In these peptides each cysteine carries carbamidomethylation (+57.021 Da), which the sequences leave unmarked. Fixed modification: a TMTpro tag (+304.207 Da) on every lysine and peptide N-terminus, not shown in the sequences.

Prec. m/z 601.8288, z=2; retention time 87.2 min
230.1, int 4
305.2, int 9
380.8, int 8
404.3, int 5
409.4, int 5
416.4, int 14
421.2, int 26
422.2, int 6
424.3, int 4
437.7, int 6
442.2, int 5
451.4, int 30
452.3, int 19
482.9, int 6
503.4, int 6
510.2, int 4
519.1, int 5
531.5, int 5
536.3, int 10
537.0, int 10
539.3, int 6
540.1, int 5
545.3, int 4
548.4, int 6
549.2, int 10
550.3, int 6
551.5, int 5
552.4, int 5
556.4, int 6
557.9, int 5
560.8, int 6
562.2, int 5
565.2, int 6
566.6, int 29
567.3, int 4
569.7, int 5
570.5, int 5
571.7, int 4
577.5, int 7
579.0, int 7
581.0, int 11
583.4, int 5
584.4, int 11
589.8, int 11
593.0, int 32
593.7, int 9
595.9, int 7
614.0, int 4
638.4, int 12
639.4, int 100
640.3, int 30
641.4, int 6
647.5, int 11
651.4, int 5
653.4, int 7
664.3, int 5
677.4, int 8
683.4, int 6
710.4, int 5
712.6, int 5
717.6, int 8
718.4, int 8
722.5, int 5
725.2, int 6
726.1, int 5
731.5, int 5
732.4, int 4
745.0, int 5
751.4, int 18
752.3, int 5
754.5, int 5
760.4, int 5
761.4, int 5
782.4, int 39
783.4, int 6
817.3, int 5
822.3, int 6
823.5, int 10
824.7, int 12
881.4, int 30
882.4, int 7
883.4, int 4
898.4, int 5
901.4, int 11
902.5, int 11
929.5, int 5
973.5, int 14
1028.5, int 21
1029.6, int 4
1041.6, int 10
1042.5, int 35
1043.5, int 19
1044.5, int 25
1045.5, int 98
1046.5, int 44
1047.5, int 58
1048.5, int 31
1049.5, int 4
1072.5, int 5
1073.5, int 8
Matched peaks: y2-NH3 at 305.2, y3 at 421.2, y3 isotope at 422.2, a1 at 424.3, b1 at 452.3, b2 at 539.3, precursor-H2O²⁺ at 593.0, b3 at 653.4, y5 at 664.3, y6 at 751.4, y6 isotope at 752.3, b4 at 782.4, b4 isotope at 783.4, b5 at 881.4, b5 isotope at 882.4, b6 at 1028.5, b6 isotope at 1029.6
Putative IDs: {"FSNEVFR": 0.99}
Elemental formula: C49[13C]7H84N12[15N]2O15; Calculated monoisotopic mass: 1201.6416 Da; Mass error: +1.2 ppm; Explained intensity: 20%; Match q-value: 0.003; Residues the ladder does not order: none

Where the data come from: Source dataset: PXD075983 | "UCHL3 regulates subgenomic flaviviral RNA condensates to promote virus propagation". This sample is of Homo sapiens origin. Enzyme: trypsin. The instrument in this experiment was Q Exactive HF; ions were fragmented by CID. Fragments were measured at unit resolution, so match them within 0.5 m/z.